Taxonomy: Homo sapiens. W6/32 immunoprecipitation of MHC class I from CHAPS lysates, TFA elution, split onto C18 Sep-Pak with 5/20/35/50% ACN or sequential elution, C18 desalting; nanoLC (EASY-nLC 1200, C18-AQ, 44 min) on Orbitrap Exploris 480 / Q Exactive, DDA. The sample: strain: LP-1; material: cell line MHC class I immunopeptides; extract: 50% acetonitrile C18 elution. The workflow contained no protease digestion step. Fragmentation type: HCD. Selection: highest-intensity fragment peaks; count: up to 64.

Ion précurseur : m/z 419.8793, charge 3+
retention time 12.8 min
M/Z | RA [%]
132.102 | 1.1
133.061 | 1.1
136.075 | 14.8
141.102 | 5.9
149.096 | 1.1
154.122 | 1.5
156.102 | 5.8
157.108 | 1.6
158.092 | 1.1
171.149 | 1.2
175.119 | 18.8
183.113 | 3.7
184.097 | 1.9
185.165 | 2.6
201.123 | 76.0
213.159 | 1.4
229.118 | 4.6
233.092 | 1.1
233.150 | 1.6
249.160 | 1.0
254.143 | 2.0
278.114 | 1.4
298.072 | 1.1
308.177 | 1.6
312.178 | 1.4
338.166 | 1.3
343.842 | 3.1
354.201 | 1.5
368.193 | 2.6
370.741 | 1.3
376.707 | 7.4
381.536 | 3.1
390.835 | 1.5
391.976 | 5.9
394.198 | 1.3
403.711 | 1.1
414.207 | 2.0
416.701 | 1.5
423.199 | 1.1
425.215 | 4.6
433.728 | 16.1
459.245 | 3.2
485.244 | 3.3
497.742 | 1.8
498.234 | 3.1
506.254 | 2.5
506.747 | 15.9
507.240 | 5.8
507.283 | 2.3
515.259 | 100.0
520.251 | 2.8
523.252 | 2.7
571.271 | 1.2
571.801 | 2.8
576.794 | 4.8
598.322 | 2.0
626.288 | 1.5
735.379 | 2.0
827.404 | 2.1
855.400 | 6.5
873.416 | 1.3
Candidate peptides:
1. DIYNHRFHR	0.99
PTMs: none
Formula: C56H80N20O14
Mass error: -0.2 ppm
Bond coverage: 8 of 8
Protein match: Ubiquitin carboxyl-terminal hydrolase 15 (USP15, Q9Y4E8)
Location: 524-532
Stretches of unproven order: none
Assignments: imm. Y = 136.075 | y1-H2O = 157.108 | y1-NH3 = 158.092 | y1 = 175.119 | a2 = 201.123 | b2 = 229.118 | internal YN = 278.114 | y4++ = 308.177 | y2 = 312.178 | y7+++ = 343.842 | y5-NH3++ = 368.193 | y5++ = 376.707 | y8+++ = 381.536 | precursor-NH3+++ = 414.207 | y6-NH3++ = 425.215 | y6++ = 433.728 | y3 = 459.245 | y7-NH3++ = 506.747 | y7++ = 515.259 | internal YNHR = 571.271 | y8++ = 571.801 | y4-NH3 = 598.322 | y5-NH3 = 735.379